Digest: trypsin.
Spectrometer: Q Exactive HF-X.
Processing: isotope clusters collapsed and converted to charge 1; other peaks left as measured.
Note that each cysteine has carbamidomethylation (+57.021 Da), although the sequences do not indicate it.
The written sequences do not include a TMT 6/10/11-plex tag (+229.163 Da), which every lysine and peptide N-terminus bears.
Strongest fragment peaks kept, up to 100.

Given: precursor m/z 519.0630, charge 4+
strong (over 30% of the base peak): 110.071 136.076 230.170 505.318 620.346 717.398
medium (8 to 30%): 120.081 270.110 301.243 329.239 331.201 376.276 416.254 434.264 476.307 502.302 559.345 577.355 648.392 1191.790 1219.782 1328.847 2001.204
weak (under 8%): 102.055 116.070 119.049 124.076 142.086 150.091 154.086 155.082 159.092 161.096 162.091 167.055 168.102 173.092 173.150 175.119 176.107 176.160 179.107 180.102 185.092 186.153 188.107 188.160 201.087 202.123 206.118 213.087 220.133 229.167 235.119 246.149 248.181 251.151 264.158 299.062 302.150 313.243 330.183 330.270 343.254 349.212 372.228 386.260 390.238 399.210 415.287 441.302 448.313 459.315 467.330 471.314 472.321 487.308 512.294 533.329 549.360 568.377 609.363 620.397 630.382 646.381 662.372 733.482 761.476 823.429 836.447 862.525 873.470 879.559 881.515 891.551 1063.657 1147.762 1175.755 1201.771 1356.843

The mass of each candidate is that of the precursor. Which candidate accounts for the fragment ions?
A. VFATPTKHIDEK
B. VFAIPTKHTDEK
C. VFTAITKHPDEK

Answer: C
How many b and y ions match? 6 for A, 5 for B and 12 for C.

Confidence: 0.99
Peak labels: 102.055 is imm(E) | 110.071 is imm(H) | 120.081 is imm(F) | 155.082 is TA-18 internal | 173.092 is TA internal | 185.092 is PD-28 internal | 213.087 is PD internal | 230.170 is cleaved tag | 235.119 is HP internal | 301.243 is a1 | 329.239 is b1 | 376.276 is y1 | 441.302 is TK-18 internal | 448.313 is a2 | 459.315 is TK internal | 476.307 is b2 | 487.308 is y2-18 | 505.318 is y2 | 549.360 is a3 | 559.345 is b3-18 | 577.355 is b3 | 620.346 is y3 | 620.397 is a4 | 630.382 is b4-18 | 648.392 is b4 | 717.398 is y4 | 733.482 is a5 | 761.476 is b5 | 836.447 is y5-18 | 862.525 is b6 | 1191.790 is a7 | 1201.771 is b7-18 | 1219.782 is b7 | 1328.847 is a8 | 1356.843 is b8